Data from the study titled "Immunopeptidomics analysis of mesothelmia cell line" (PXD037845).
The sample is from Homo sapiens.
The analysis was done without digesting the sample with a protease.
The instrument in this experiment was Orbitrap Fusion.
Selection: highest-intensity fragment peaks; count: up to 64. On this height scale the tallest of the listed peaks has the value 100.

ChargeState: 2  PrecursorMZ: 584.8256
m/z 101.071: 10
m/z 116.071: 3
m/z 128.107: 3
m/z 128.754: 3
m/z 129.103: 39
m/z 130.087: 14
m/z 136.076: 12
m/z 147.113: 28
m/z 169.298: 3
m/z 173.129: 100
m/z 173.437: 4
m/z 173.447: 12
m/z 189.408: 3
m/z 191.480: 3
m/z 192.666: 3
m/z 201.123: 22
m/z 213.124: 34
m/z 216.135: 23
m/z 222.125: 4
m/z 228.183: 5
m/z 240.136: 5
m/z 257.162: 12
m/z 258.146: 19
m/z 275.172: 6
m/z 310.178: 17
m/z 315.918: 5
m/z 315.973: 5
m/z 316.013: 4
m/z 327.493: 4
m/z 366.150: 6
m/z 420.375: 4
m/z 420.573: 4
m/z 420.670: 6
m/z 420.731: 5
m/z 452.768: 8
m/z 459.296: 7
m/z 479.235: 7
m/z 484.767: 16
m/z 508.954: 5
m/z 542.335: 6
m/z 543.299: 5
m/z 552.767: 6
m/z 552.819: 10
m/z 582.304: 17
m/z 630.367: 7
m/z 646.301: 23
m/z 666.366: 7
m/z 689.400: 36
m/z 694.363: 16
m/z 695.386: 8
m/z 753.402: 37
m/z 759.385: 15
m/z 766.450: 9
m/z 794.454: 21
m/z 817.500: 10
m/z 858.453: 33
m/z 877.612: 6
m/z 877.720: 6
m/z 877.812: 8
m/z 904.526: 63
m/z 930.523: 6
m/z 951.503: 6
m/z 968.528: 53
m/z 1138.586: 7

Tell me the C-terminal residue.
That is lysine (K).

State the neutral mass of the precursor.
Subtract 1.00728 from the m/z and multiply the result by 2: 1167.637 Da.

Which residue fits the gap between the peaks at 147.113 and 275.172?
A residue mass of 128.059, that of glutamine (Q), matches the observed gap of 128.059.

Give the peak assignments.
101.07 Imm-Q; 129.10 y1-H2O; 130.09 y1-NH3; 147.11 y1; 173.13 a2; 201.12 b2; 257.16 y2-H2O; 258.15 y2-NH3; 275.17 y2; 366.15 internal FM[+15.9949]A; 452.77 y8-CH4SO++; 459.30 y4; 479.24 internal FM[+15.9949]AI; 484.77 y8++; 542.34 y5-CH4SO; 689.40 y6-CH4SO; 753.40 y6; 817.50 y7-CH4SO; 904.53 y8-CH4SO; 951.50 y8-NH3; 968.53 y8

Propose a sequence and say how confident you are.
{"TVSKFM[+15.9949]AIQK": 0.99}

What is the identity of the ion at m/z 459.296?
The ion y4 accounts for m/z 459.296: the last 4 residues (AIQK), charge 1+.